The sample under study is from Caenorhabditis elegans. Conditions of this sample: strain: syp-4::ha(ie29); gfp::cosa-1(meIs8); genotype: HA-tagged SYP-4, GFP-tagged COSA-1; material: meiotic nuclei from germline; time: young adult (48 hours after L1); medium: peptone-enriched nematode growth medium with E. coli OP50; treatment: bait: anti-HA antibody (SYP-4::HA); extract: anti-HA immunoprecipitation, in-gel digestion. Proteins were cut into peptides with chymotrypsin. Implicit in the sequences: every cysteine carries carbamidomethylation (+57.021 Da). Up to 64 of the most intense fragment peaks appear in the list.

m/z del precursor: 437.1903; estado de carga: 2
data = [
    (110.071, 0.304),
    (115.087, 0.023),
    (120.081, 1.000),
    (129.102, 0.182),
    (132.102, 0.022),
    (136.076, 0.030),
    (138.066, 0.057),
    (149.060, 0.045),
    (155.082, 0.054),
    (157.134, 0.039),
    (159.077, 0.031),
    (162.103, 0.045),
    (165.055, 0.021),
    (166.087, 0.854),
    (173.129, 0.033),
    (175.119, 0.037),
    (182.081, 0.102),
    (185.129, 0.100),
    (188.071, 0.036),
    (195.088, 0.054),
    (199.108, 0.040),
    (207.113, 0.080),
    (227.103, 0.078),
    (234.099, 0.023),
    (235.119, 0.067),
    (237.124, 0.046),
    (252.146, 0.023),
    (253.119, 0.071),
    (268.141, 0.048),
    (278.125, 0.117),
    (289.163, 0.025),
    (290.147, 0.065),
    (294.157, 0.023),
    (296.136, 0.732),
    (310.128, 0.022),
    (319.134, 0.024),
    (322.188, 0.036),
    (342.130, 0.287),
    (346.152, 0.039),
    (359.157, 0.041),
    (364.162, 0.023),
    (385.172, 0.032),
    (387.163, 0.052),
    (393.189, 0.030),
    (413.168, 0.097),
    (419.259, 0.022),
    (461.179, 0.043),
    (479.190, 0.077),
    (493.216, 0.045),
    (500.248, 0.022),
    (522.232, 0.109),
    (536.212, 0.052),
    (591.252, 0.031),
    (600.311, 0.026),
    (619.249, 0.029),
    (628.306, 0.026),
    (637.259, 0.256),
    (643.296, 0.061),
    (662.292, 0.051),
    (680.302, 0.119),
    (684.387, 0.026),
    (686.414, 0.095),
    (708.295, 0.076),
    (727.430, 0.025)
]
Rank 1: TGHPEDAF
How sure: very high
Chemical formula: C38H52N10O14
Share of listed intensity explained: 71%
Bonds covered: 6 of 7
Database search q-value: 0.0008
From protein: NADP-dependent oxidoreductase domain-containing protein (C07D8.6, P91020)
Species: Caenorhabditis elegans
Precursor neutral mass: 872.366 Da
Fragment annotation: 110.071 (imm H), 120.081 (imm F), 159.077 (b2), 166.087 (y1), 195.088 (int(GH)), 199.108 (int(PE-CO)), 227.103 (int(PE)), 235.119 (int(HP)), 237.124 (y2), 268.141 (a3), 278.125 (b3-H2O), 296.136 (b3), 310.128 (b6-H2O++), 319.134 (b6++), 342.130 (int(PED)), 346.152 (int(HPE-H2O)), 364.162 (int(HPE)), 393.189 (b4), 413.168 (int(PEDA)), 479.190 (int(HPED)), 522.232 (b5), 619.249 (b6-H2O), 637.259 (b6), 680.302 (a7), 708.295 (b7)